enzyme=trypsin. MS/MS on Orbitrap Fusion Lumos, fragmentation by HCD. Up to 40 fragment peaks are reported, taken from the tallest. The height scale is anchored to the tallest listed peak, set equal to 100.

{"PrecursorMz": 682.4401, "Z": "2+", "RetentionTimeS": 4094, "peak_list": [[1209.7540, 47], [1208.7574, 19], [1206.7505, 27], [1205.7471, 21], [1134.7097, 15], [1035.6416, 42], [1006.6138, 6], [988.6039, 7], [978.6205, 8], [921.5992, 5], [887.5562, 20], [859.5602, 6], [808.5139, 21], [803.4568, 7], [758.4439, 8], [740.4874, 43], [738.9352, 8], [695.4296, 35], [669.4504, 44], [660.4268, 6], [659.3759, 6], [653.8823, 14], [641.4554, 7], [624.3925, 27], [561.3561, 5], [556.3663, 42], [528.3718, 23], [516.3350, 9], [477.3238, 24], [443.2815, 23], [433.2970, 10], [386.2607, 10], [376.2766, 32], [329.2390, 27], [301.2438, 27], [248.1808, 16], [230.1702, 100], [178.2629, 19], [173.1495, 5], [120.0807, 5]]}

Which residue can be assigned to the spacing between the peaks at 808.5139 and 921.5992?
For a gap of 113.0853, the match is leucine or isoleucine (L/I), with residue mass 113.0841.

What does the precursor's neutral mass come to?
Evaluating 2 × (m/z − 1.00728) gives 1362.866 Da.

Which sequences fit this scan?
(+229.16)-VGGLLAFTK(+229.16) (99%)

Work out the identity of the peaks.
tag ion 230.1702
b5 669.4504
b6 740.4874
b4 556.3663
y8 1035.6416
y4 695.4296
y1 376.2766
y3 624.3925
b1 329.2390
a1 301.2438
y2 477.3238
a4 528.3718
b3 443.2815
y5 808.5139
b7 887.5562
b2 386.2607
y7 978.6205
b8 988.6039
a5 641.4554
a7 859.5602
y6 921.5992
Imm-F 120.0807

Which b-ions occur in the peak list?
b1, b2, b3, b4, b5, b6, b7 and b8.